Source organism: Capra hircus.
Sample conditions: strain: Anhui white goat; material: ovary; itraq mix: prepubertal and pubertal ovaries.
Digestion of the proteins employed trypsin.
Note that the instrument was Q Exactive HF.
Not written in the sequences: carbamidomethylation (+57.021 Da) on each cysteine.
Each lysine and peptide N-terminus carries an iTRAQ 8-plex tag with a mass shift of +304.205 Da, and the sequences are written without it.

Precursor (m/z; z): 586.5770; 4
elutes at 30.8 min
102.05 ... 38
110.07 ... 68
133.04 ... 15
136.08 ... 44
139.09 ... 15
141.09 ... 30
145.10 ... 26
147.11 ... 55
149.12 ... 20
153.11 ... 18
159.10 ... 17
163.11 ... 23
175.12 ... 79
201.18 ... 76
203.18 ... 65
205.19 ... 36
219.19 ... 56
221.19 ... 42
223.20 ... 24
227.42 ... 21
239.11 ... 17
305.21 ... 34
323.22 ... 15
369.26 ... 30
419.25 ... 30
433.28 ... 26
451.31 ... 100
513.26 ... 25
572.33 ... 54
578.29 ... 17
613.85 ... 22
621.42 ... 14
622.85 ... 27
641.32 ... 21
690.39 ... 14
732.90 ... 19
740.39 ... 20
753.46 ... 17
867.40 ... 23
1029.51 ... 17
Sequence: KQYDTYGEEGLK, 0.99
Mods: only the fixed ones | Molecular formula: C84[13C]21H167N24[15N]3O32 | Calculated monoisotopic mass: 2342.2886 Da | Order not fixed by the main ion series: Y3-D4, Y6-G7, G10-L11
Peak identities:
- 451.31: y1
- 621.42: y3
- 369.26: b1 2+
- 433.28: b2 2+
- 572.33: b4 2+
- 622.85: b5 2+
- 732.90: b7 2+
- 613.85: b5-H2O 2+
- 102.05: imm E
- 136.08: imm Y